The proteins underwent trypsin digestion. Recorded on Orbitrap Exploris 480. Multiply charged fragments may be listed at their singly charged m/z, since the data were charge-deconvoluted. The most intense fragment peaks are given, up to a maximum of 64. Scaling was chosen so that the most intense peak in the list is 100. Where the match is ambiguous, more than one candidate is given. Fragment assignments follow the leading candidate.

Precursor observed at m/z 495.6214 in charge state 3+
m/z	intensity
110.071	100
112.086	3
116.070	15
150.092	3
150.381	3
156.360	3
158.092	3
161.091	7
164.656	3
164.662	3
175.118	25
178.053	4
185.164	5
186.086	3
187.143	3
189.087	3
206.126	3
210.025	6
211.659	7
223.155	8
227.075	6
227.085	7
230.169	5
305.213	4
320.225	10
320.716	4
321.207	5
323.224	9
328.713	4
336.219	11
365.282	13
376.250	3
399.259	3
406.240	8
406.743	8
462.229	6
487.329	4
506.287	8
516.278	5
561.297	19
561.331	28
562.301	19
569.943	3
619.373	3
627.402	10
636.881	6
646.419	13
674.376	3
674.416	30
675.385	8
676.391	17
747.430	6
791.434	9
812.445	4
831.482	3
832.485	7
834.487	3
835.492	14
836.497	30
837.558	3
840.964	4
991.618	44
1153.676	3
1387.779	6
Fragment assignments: 175.12 -> y_1 +R; 462.23 -> y_4 +GTE; 561.30 -> y_5 +V; 674.38 -> y_6 +I; 376.25 -> b_1 +[TMTpro]-A; 561.33 -> b_4 +AGG; 674.42 -> b_5 +L; 406.24 -> b_6(2+) +H; 158.09 -> y_1-NH3; 646.42 -> a_5; 186.09 -> internal AGG; 110.07 -> imm(H); 112.09 -> imm(R-NH3); 305.21 -> whole tag; 406.74 -> b_6(2+) isotope
Leading candidate: [TMTpro]-AAGGLHIVGTER
Match confidence: 99%
Modified residues: a TMTpro tag on the N-terminus
Elemental formula: C58[13C]7H110N18[15N]2O19
Calculated mass: 1483.8432 Da
Precursor mass error: -0.5 ppm
Matched intensity: 41%
Bonds covered: 7 of 11
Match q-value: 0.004